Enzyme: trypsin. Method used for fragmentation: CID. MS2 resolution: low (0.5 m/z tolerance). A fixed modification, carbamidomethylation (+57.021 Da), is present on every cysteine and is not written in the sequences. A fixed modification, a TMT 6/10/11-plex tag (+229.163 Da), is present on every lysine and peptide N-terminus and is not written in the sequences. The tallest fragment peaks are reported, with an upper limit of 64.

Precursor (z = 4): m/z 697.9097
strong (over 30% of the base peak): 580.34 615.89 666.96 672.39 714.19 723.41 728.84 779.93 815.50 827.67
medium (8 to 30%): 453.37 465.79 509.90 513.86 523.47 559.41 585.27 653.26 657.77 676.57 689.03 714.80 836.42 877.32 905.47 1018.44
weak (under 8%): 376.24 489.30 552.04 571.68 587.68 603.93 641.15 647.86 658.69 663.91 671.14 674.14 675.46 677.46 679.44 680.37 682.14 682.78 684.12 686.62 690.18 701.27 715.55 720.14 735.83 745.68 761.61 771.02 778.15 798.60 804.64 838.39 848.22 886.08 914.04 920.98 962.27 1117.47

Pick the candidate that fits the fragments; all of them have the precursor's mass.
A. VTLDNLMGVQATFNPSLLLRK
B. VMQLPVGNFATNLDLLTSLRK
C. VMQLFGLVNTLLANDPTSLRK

The peptide is VMQLFGLVNTLLANDPTSLRK (C).

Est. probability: 99%
Peak annotations:
376.24,y1
465.79,y6++
523.47,y7++
580.34,y8++
615.89,y9++
672.39,y10++
728.84,y11++
836.42,y13++
886.08,y14++
701.27,b4
905.47,b6
453.37,b6++
1018.44,b7
509.90,b7++
559.41,b8++
666.96,b10++
723.41,b11++
815.50,b13++
827.67,y13-H2O++
779.93,b12++ or y12++